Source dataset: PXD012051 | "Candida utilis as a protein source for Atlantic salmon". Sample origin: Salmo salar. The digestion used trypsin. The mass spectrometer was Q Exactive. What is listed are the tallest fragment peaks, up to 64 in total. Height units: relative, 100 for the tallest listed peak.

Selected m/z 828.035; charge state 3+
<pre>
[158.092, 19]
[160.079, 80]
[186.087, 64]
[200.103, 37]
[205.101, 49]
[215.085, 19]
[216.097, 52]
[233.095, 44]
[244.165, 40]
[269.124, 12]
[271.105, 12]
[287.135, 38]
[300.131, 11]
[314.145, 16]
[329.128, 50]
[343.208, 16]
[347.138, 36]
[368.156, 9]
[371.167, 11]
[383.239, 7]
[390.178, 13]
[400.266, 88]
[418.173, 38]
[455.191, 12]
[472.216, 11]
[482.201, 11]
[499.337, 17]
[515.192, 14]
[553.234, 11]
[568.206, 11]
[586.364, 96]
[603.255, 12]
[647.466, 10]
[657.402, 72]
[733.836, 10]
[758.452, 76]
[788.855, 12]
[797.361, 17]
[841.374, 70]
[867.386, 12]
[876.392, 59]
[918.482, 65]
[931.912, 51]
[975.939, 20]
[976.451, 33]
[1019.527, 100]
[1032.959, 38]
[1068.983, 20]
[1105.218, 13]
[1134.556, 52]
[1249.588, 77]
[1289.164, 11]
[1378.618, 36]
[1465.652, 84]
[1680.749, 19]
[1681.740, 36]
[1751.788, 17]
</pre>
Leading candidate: MTNANAQASQSEDDTC[Carbamidomethyl]TASVRPK
Match confidence: very strong
Formula: C96H160N32O41S2 | Monoisotopic mass: 2481.0860 Da | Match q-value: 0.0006 | Protein's organism: Salmo salar | Specificity: one end was not made by the enzyme | Residues the ladder does not order: M1-T2, P22-K23
Ions assigned: 158.09 is internal NA-CO; 186.09 is internal NA; 200.10 is internal AQ; 205.10 is a2+; 215.09 is b2-H2O+; 216.10 is internal TN; 233.10 is b2+; 244.17 is y2+; 269.12 is internal TNA-H2O; 287.14 is internal TNA; 300.13 is internal NAN; 314.15 is internal NAQ; 329.13 is b3-H2O+; 343.21 is internal SVR; 347.14 is b3+; 371.17 is internal NANA; 383.24 is y3-NH3+; 390.18 is a4+; 400.27 is y3+; 418.17 is b4+; 499.34 is y4+; 515.19 is b5-NH3+; 586.36 is y5+; 603.26 is b6+; 657.40 is y6+; 758.45 is y7+; 788.86 is y14-NH3++; 797.36 is y14++; 867.39 is y16-H2O++; 876.39 is y16++; 918.48 is y8+; 931.91 is y17-NH3++; 975.94 is y18++; 1019.53 is y9+; 1032.96 is y19++; 1134.56 is y10+; 1249.59 is y11+; 1378.62 is y12+; 1465.65 is y13+; 1680.75 is y15+; 1681.74 is y15+ M+1; 1751.79 is y16+